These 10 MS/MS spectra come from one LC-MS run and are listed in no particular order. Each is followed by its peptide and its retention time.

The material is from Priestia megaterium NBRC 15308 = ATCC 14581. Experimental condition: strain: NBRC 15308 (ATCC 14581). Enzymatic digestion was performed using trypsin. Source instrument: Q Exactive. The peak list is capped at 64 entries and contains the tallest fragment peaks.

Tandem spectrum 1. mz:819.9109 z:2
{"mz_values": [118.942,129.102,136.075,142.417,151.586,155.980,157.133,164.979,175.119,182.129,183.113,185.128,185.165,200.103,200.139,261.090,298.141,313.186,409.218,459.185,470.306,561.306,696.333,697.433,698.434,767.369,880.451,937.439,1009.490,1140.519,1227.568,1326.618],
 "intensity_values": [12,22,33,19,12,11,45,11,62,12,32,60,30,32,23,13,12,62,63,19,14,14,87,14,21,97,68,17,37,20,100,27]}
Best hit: LAQVSMEIAGTEAYR
Probability correct: 99%
Assigned peaks:
175.119 → y1 +R
409.218 → y3 +AY
696.333 → y6 +GTE
767.369 → y7 +A
880.451 → y8 +I
1009.490 → y9 +E
1140.519 → y10 +M
1227.568 → y11 +S
1326.618 → y12 +V
185.128 → b2 +LA
313.186 → b3 +Q
157.133 → a2
200.103 → AQ internal
261.090 → ME internal
136.075 → imm. Y
Eluted at 63.8 min

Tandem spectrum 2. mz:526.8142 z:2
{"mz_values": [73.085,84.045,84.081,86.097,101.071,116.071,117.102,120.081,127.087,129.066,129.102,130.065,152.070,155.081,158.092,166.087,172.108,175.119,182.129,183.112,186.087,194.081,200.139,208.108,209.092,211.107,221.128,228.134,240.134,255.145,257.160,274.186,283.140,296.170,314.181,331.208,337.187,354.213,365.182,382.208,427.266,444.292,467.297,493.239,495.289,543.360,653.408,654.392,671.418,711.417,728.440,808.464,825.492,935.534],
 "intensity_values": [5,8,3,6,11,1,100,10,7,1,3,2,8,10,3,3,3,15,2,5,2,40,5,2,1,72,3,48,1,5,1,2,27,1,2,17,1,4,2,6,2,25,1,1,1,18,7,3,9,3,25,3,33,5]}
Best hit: VQPGQVIGVR
Probability correct: 99%
Assigned peaks:
175.119 → y1 +R
274.186 → y2 +V
331.208 → y3 +G
444.292 → y4 +I
543.360 → y5 +V
671.418 → y6 +Q
728.440 → y7 +G
825.492 → y8 +P
228.134 → b2 +VQ
382.208 → b4 +PG
158.092 → y1-NH3
257.160 → y2-NH3
314.181 → y3-NH3
427.266 → y4-NH3
654.392 → y6-NH3
711.417 → y7-NH3
808.464 → y8-NH3
211.107 → b2-NH3
365.182 → b4-NH3
493.239 → b5-NH3
200.139 → a2
354.213 → a4
127.087 → PG-CO internal
155.081 → PG internal
186.087 → GQ internal
283.140 → QPG internal
495.289 → PGQVI internal
84.045 → imm. Q-NH3
86.097 → imm. L/I
101.071 → imm. Q
Eluted at 33.0 min

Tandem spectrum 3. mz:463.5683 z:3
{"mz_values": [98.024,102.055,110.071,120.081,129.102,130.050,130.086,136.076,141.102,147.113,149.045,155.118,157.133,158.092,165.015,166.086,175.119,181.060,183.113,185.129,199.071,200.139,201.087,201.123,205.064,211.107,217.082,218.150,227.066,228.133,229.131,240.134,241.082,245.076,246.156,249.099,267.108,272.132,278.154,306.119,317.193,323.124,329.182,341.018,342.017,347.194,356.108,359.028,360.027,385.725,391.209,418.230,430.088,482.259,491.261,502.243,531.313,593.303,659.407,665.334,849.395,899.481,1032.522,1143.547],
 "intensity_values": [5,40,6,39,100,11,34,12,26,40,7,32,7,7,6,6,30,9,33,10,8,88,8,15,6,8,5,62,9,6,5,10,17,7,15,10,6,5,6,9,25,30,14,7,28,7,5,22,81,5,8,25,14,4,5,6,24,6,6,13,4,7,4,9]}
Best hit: NIEDEEKLAEAK
Probability correct: 99%
Assigned peaks:
147.113 → y1 +K
218.150 → y2 +A
347.194 → y3 +E
418.230 → y4 +A
531.313 → y5 +L
659.407 → y6 +K
1032.522 → y9 +DEE
228.133 → b2 +NI
129.102 → y1-H2O
130.086 → y1-NH3
201.123 → y2-NH3
385.725 → y7-H2O²⁺
899.481 → y8-H2O
1143.547 → y10-H2O
211.107 → b2-NH3
200.139 → a2
329.182 → a3
102.055 → imm. E
Eluted at 28.4 min

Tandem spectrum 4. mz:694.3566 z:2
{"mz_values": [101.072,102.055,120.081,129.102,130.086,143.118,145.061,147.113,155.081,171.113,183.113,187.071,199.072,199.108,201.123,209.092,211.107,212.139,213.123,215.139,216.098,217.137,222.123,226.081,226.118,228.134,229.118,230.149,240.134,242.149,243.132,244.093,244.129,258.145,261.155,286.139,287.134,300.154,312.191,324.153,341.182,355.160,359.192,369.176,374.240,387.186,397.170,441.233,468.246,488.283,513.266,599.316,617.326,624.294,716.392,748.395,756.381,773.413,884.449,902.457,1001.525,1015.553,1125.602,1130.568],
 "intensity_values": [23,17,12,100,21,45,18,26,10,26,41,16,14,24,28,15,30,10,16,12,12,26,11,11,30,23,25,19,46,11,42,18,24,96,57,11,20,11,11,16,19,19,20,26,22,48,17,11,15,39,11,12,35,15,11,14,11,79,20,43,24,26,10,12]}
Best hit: SGIEVEGVENLNK
Probability correct: 99%
Assigned peaks:
147.113 → y1 +K
261.155 → y2 +N
374.240 → y3 +L
488.283 → y4 +N
617.326 → y5 +E
716.392 → y6 +V
773.413 → y7 +G
902.457 → y8 +E
1001.525 → y9 +V
1130.568 → y10 +E
145.061 → b2 +SG
258.145 → b3 +I
387.186 → b4 +E
129.102 → y1-H2O
130.086 → y1-NH3
244.129 → y2-NH3
599.316 → y5-H2O
756.381 → y7-NH3
884.449 → y8-H2O
240.134 → b3-H2O
369.176 → b4-H2O
468.246 → b5-H2O
230.149 → a3
359.192 → a4
143.118 → GI-CO internal
171.113 → GI internal
187.071 → EG internal
201.123 → EV-CO internal
211.107 → EV-H2O internal
215.139 → IE-CO internal
216.098 → EN-CO internal
226.081 → EN-H2O internal
228.134 → NL internal
229.118 → EV internal
243.132 → IE internal
244.093 → EN internal
286.139 → VEG internal
300.154 → GIE internal
102.055 → imm. E
Eluted at 48.9 min

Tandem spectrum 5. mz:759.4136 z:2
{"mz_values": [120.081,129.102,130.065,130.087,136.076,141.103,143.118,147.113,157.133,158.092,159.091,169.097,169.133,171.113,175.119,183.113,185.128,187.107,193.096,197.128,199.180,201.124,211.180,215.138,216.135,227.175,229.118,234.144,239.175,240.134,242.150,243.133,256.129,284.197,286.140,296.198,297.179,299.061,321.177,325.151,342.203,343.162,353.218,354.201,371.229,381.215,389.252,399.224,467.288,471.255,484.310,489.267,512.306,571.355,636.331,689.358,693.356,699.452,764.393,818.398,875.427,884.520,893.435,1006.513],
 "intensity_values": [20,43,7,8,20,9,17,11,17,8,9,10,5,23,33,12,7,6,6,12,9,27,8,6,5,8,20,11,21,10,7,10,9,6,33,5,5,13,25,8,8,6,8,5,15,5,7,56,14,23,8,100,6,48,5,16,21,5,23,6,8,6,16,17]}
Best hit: LGIDIIEAGFPASSK
Probability correct: 99%
Assigned peaks:
147.113 → y1 +K
234.144 → y2 +S
321.177 → y3 +S
489.267 → y5 +PA
636.331 → y6 +F
693.356 → y7 +G
764.393 → y8 +A
893.435 → y9 +E
1006.513 → y10 +I
171.113 → b2 +LG
284.197 → b3 +I
399.224 → b4 +D
512.306 → b5 +I
129.102 → y1-H2O
130.087 → y1-NH3
216.135 → y2-H2O
471.255 → y5-H2O
875.427 → y9-H2O
381.215 → b4-H2O
143.118 → a2
371.229 → a4
484.310 → a5
141.103 → PA-CO internal
169.097 → PA internal
199.180 → II-CO internal
201.124 → ID-CO internal
215.138 → IE-CO internal
227.175 → II internal
229.118 → ID internal
243.133 → IE internal
256.129 → PAS internal
286.140 → GID internal
342.203 → IDI internal
343.162 → PASS internal
120.081 → imm. F
Eluted at 96.1 min

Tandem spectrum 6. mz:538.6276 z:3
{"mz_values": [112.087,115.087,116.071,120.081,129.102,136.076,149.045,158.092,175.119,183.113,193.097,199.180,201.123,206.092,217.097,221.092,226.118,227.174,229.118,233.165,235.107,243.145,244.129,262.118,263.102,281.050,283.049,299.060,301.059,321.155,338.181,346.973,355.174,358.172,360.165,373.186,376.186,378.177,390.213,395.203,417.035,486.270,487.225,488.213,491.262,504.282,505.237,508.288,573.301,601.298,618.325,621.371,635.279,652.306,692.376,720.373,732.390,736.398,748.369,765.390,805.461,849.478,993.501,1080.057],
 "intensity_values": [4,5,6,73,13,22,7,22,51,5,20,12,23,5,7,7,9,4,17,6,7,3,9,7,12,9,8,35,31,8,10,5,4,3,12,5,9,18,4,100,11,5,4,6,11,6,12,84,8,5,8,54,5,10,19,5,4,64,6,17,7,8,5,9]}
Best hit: FNKDFLIDLIGYR
Probability correct: 99%
Assigned peaks:
175.119 → y1 +R
338.181 → y2 +Y
395.203 → y3 +G
508.288 → y4 +I
621.371 → y5 +L
736.398 → y6 +D
849.478 → y7 +I
262.118 → b2 +FN
390.213 → b3 +K
505.237 → b4 +D
652.306 → b5 +F
765.390 → b6 +L
993.501 → b8 +ID
158.092 → y1-NH3
321.155 → y2-NH3
378.177 → y3-NH3
491.262 → y4-NH3
373.186 → b3-NH3
487.225 → b4-H2O
488.213 → b4-NH3
635.279 → b5-NH3
748.369 → b6-NH3
193.097 → GY-CO internal
199.180 → LI-CO internal
201.123 → ID-CO internal
221.092 → GY internal
227.174 → LI internal
229.118 → ID internal
235.107 → DF-CO internal
243.145 → NK internal
244.129 → KD internal
263.102 → DF internal
358.172 → NKD internal
376.186 → DFL internal
504.282 → KDFL internal
112.087 → imm. R-NH3
120.081 → imm. F
136.076 → imm. Y
Eluted at 99.2 min

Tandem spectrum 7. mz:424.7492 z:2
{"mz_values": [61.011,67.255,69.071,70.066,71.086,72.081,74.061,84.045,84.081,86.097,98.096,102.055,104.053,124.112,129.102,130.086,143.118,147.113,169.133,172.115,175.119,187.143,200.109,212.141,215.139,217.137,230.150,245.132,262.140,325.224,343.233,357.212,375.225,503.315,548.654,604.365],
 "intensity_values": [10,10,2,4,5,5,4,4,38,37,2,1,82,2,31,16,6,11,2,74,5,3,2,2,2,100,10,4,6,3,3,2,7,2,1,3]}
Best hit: MITKLDK
Probability correct: 99%
Assigned peaks:
147.113 → y1 +K
262.140 → y2 +D
375.225 → y3 +L
503.315 → y4 +K
604.365 → y5 +T
245.132 → b2 +MI
129.102 → y1-H2O
130.086 → y1-NH3
357.212 → y3-H2O
217.137 → a2
187.143 → IT-CO internal
212.141 → TK-H2O internal
215.139 → IT internal
230.150 → TK internal
325.224 → ITK-H2O internal
343.233 → ITK internal
74.061 → imm. T
84.081 → imm. K-NH3
86.097 → imm. L/I
104.053 → imm. M
Eluted at 15.3 min

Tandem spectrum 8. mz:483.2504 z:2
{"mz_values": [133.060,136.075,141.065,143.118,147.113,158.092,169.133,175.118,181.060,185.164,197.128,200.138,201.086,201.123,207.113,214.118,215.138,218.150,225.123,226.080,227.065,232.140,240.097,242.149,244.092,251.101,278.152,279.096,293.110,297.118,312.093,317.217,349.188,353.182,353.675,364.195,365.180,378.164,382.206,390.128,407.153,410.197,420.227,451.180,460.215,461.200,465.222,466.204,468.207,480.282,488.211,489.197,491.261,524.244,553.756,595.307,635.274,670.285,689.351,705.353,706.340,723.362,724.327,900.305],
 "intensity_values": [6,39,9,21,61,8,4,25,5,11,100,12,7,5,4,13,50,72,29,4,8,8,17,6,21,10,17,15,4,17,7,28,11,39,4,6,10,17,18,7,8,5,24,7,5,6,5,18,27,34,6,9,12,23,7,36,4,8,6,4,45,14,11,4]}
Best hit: ELQDYVAK
Probability correct: 99%
Assigned peaks:
147.113 → y1 +K
218.150 → y2 +A
317.217 → y3 +V
480.282 → y4 +Y
595.307 → y5 +D
723.362 → y6 +Q
200.138 → y2-H2O
201.123 → y2-NH3
705.353 → y6-H2O
706.340 → y6-NH3
353.675 → y6-NH3²⁺
225.123 → b2-H2O
353.182 → b3-H2O
468.207 → b4-H2O
215.138 → a2
242.149 → LQ internal
244.092 → QD internal
251.101 → DY-CO internal
279.096 → DY internal
378.164 → DYV internal
407.153 → QDY internal
136.075 → imm. Y
Eluted at 28.9 min

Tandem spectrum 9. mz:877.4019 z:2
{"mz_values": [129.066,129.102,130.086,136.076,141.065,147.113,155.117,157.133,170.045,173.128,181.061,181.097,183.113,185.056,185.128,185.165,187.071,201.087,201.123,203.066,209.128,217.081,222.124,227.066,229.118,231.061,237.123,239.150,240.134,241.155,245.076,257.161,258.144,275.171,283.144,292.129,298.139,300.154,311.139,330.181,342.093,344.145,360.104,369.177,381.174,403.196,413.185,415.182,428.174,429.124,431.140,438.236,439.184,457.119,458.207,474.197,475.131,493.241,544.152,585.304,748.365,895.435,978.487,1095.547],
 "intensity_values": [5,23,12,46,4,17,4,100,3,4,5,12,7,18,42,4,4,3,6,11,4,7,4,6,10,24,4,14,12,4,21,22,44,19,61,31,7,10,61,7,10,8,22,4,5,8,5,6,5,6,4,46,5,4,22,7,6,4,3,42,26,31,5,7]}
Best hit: ALDDEDSIFYFYQK
Probability correct: 99%
Assigned peaks:
147.113 → y1 +K
275.171 → y2 +Q
438.236 → y3 +Y
585.304 → y4 +F
748.365 → y5 +Y
895.435 → y6 +F
1095.547 → y8 +SI
185.128 → b2 +AL
300.154 → b3 +D
415.182 → b4 +D
129.102 → y1-H2O
130.086 → y1-NH3
257.161 → y2-H2O
258.144 → y2-NH3
157.133 → a2
173.128 → SI-CO internal
183.113 → SI-H2O internal
185.056 → DS-H2O internal
201.123 → SI internal
203.066 → DS internal
217.081 → DE-CO internal
227.066 → DE-H2O internal
229.118 → LD internal
231.061 → DD internal
245.076 → DE internal
283.144 → FY-CO internal
292.129 → YQ internal
311.139 → FY internal
342.093 → DDE-H2O internal
344.145 → LDD internal
360.104 → DDE internal
458.207 → FYF internal
475.131 → DDED internal
136.076 → imm. Y
Eluted at 98.0 min

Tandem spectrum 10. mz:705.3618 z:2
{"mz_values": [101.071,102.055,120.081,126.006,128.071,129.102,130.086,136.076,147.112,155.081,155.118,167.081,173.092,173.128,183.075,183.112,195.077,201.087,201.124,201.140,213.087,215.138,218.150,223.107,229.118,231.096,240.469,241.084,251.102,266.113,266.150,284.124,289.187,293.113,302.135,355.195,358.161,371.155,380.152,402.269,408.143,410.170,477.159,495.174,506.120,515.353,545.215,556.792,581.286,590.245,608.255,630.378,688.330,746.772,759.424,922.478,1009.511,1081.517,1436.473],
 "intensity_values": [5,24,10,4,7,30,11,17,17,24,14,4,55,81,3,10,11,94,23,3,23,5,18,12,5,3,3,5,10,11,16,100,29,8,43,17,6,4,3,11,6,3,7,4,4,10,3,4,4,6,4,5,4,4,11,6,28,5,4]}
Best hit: AETVSYEDLLAAK
Probability correct: 99%
Assigned peaks:
147.112 → y1 +K
218.150 → y2 +A
289.187 → y3 +A
402.269 → y4 +L
515.353 → y5 +L
630.378 → y6 +D
759.424 → y7 +E
922.478 → y8 +Y
1009.511 → y9 +S
201.087 → b2 +AE
302.135 → b3 +T
129.102 → y1-H2O
130.086 → y1-NH3
201.124 → y2-NH3
183.075 → b2-H2O
284.124 → b3-H2O
173.092 → a2
213.087 → ET-H2O internal
223.107 → SY-CO internal
229.118 → DL internal
231.096 → ET internal
251.102 → SY internal
293.113 → YE internal
358.161 → EDL internal
495.174 → SYED internal
102.055 → imm. E
136.076 → imm. Y
Eluted at 71.7 min